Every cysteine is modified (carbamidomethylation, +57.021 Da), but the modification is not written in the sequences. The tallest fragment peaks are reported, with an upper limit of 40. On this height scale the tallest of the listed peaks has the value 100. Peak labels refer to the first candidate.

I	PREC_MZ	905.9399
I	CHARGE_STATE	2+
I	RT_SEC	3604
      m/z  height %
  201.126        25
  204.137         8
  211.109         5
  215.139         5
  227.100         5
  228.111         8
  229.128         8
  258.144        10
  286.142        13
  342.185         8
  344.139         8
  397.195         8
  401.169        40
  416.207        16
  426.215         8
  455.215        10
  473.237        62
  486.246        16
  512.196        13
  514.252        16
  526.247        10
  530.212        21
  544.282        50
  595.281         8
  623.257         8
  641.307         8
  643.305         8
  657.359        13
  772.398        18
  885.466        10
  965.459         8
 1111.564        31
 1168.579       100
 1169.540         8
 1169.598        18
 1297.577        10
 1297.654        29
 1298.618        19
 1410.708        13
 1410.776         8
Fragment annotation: 204.137 -> y2, 258.144 -> a3, 286.142 -> b3, 401.169 -> b4, 416.207 -> y4, 455.215 -> int(PEID), 473.237 -> y5, 514.252 -> b5, 544.282 -> y6, 643.305 -> b6, 657.359 -> y7, 772.398 -> y8, 885.466 -> y9, 1111.564 -> y11, 1168.579 -> y12, 1410.708 -> y14
ID: GDIDIEGPEIDIAGPDGK - very high, 99%
Mods: none | Molecular formula: C77H123N19O31 | Share of listed intensity explained: 61% | Bonds covered: 12 of 17 | Neutral mass: 1809.865 Da | Residues whose order the peaks leave open: G1-I3, P8-E9, P15-D16, G17-K18

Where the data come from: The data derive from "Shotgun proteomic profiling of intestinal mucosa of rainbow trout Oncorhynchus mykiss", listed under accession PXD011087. The biological material was derived from Oncorhynchus mykiss. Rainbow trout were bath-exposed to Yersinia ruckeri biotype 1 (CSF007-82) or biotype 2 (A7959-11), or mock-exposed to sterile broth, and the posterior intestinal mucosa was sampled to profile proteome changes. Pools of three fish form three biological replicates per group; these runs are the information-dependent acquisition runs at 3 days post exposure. Recorded for this sample: material: posterior intestinal mucosa; treatment: mock exposure (sterile tryptic soya broth); time: 3 days post exposure; extract: FASP tryptic digest. Proteins were digested with trypsin. Instrument: TripleTOF 5600.